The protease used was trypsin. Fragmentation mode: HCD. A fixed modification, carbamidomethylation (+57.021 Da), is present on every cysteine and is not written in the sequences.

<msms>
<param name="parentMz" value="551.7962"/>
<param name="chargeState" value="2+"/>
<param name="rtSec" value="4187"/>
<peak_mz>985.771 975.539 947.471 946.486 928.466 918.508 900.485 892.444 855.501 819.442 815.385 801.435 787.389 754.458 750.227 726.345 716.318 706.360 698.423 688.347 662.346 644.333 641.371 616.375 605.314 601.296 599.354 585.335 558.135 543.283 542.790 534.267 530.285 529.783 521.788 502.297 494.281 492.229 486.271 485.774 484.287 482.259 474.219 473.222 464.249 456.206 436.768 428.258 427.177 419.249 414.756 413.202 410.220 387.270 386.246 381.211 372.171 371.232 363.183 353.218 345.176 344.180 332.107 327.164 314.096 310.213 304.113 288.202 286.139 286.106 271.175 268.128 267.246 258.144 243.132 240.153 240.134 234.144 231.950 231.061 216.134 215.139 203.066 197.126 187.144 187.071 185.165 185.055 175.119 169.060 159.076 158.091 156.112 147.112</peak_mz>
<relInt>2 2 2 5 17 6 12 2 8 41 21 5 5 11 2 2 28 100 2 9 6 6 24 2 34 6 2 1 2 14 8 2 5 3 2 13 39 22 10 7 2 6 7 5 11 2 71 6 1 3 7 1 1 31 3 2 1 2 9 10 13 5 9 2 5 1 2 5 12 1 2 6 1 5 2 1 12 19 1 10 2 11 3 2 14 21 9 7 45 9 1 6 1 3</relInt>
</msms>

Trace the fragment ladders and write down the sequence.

Precursor neutral mass is 1101.578 Da (m/z 551.7962, charge state 2+).

y ladder, read from the C-terminal end, beginning with water plus a proton (19.018):
y1 175.119: +156.101 = R
y2 288.202: +113.083 = L/I
y3 387.270: +99.068 = V
y4 502.297: +115.027 = D
Delta (MH+ - last y): 600.29 = an unresolved gap

The b series goes from the N-terminus, and its starting value is a proton (1.007):
b2 231.061: +230.054 = perhaps D + D
b3 332.107: +101.046 = T
b5 601.296: +269.189 = tentatively L/I + R, order unknown
b6 716.318: +115.022 = D
b7 815.385: +99.067 = V
b8 928.466: +113.081 = L/I
MH+ less water exceeds the last b ion by 156.11, corresponding to R

Sequence with mass gaps: [230.054 Da]T[269.189 Da]DVLR. Any L could be I.

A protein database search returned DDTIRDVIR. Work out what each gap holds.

The gap of 230.054 is DD, calculated 230.054.
The gap of 269.189 is IR, calculated 269.185.
The peptide's calculated mass is 1101.578 Da.

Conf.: 99%
Identified fragments: 158.091 (y1-NH3) | 175.119 (y1) | 187.144 (int. TI-CO) | 197.126 (int. TI-H2O) | 203.066 (a2) | 215.139 (int. TI) | 231.061 (b2) | 271.175 (y2-NH3) | 288.202 (y2) | 304.113 (a3) | 314.096 (b3-H2O) | 332.107 (b3) | 386.246 (y6++) | 387.270 (y3) | 427.177 (b4-H2O) | 428.258 (y7-NH3++) | 436.768 (y7++) | 484.287 (y4-H2O) | 494.281 (y8++) | 502.297 (y4) | 542.790 (precursor-H2O++) | 543.283 (precursor-NH3++) | 601.296 (b5) | 641.371 (y5-NH3) | 716.318 (b6) | 754.458 (y6-NH3) | 787.389 (a7) | 815.385 (b7) | 855.501 (y7-NH3) | 928.466 (b8)